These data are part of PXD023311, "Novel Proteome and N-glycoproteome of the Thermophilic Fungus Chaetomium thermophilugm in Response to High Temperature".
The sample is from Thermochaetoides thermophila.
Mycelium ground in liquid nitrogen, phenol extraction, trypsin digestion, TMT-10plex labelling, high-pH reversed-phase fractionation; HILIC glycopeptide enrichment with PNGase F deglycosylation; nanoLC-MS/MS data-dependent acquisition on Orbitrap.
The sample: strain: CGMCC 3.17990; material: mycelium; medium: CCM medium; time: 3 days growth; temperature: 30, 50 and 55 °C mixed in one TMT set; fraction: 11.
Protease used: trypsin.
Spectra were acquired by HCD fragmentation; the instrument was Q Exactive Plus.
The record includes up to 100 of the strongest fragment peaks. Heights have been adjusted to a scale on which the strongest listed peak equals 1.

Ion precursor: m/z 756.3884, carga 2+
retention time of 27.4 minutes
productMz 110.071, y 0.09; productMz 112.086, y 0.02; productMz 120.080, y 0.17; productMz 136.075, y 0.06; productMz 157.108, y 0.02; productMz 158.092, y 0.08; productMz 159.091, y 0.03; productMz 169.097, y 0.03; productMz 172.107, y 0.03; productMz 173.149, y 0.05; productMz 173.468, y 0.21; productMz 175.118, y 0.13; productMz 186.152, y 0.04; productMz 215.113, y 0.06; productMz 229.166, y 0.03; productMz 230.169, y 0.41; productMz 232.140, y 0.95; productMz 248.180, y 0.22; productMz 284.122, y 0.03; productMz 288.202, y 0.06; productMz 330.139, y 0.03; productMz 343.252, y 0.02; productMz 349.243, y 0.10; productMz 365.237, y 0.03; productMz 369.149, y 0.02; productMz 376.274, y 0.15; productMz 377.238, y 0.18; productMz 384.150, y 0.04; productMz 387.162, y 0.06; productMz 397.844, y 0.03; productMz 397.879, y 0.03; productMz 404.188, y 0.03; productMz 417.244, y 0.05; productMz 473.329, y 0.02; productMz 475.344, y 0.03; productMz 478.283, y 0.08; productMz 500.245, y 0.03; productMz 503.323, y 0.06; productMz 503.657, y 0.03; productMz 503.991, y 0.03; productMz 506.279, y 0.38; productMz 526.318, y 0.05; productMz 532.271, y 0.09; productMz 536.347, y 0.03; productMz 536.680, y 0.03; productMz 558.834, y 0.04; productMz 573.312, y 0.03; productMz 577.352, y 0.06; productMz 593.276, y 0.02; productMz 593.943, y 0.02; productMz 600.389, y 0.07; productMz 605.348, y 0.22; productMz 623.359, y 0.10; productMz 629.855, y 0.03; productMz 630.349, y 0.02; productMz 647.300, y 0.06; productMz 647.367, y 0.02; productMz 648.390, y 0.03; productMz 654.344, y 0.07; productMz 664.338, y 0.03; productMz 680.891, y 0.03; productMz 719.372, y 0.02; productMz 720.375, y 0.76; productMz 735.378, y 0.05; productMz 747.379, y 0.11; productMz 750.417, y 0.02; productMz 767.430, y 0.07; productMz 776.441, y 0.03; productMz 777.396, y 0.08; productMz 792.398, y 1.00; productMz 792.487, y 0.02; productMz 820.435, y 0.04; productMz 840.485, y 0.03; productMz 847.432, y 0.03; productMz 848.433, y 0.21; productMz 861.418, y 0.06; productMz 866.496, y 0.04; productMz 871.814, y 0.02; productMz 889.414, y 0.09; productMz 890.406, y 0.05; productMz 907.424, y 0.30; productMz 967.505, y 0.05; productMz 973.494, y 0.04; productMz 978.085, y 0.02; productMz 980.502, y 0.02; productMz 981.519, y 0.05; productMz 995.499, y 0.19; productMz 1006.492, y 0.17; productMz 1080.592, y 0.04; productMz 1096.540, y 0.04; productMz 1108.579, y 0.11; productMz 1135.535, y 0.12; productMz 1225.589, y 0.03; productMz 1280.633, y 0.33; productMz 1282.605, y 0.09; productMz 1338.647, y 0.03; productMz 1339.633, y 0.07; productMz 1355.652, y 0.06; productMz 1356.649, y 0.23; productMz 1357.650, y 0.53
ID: (+229.16)-FEVN(+0.98)GAFLGDGR
Certainty: 0.99
Mods: a TMT 6/10/11-plex tag on the N-terminus and deamidation on N4 | Chemical formula: C65[13C]4H103N16[15N]O21 | Monoisotopic mass: 1510.7619 Da | Error: +0.2 ppm | Matched intensity: 64% | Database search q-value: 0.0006 | Source protein: catechol O-methyltransferase (CTHT_0037350, G0S7X6) | Residues: 15-26 | Taxon: Chaetomium thermophilum | Measured neutral mass: 1510.762 Da
Interpreted peaks:
y_1+: 175.118
y_2+: 232.140
y_4+: 404.188
y_6+: 664.338
y_7+: 735.378
y_8+: 792.398
y_9+: 907.424
y_10+: 1006.492
y_11+: 1135.535
b_1+: 377.238
b_2+: 506.279
b_3+: 605.348
b_4+: 720.375
b_5+: 777.396
b_6+: 848.433
b_7+: 995.499
b_8+: 1108.579
b_10+: 1280.633
y_1-H2O+: 157.108
y_1-NH3+: 158.092
y_2-NH3+: 215.113
y_3-NH3+: 330.139
y_4-NH3+: 387.162
y_5-NH3+: 500.245
y_9-H2O+: 889.414
y_9-NH3+: 890.406
a_1+: 349.243
a_2+: 478.283
a_3+: 577.352
a_6+: 820.435
a_7+: 967.505
a_8+: 1080.592
p-H2O++: 747.379
imm. R-NH3: 112.086
imm. F: 120.080
intact tag: 230.169